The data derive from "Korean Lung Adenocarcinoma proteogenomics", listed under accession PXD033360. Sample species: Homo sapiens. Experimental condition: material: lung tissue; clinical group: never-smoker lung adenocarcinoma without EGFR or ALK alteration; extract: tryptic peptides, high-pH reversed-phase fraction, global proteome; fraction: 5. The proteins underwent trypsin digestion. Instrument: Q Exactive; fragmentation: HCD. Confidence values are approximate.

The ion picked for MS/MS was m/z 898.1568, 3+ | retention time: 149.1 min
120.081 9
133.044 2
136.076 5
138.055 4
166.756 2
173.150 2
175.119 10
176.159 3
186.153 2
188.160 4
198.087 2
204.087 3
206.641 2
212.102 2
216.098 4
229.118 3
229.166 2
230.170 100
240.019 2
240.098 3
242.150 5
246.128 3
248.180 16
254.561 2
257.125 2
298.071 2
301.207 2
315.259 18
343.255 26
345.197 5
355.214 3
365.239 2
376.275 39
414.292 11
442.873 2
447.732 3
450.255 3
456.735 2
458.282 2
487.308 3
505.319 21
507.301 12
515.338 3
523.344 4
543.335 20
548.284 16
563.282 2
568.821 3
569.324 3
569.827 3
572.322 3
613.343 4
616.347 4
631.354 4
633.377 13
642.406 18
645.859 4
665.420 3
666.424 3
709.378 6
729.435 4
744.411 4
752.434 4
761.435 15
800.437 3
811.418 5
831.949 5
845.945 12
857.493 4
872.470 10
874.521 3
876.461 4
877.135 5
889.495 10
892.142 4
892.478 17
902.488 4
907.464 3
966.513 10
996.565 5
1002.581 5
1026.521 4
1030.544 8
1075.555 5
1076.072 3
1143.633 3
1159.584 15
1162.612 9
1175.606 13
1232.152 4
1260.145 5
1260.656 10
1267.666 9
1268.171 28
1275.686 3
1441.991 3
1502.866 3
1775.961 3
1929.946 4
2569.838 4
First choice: [TMT6plex]-LAEVSQRFEQLC[Carbamidomethyl]LQQQEK[TMT6plex]
How sure: 0.99
Not ruled out: none
Calculated monoisotopic mass: 2691.4420 Da
Error: +2.4 ppm
Protein: Microtubule-actin cross-linking factor 1, isoforms 1/2/3/4/5 (MACF1, Q9UPN3)
Protein positions: 4195-4212
Neutral mass: 2691.449 Da
Labelled peaks: immonium F 120.081; immonium C(cam) 133.044; int SQ-H2O 198.087; int SQ 216.098; int EV 229.118; cleaved tag 230.170; int QL 242.150; int QQ 257.125; a1 315.259; b1 343.255; y1 376.275; b2 414.292; y2-H2O 487.308; y2 505.319; b7++ 507.301; a3 515.338; b3 543.335; b8-NH3++ 572.322; y3-NH3 616.347; y3 633.377; b4 642.406; b5 729.435; y4-NH3 744.411; y4 761.435; b12++ 845.945; b6 857.493; y5-NH3 872.470; y5 889.495; precursor-NH3+++ 892.478; b13++ 902.488; b14++ 966.513; b7-NH3 996.565; y6 1002.581; b15++ 1030.544; b8-NH3 1143.633; y7 1162.612; y17++ 1175.606; y8 1275.686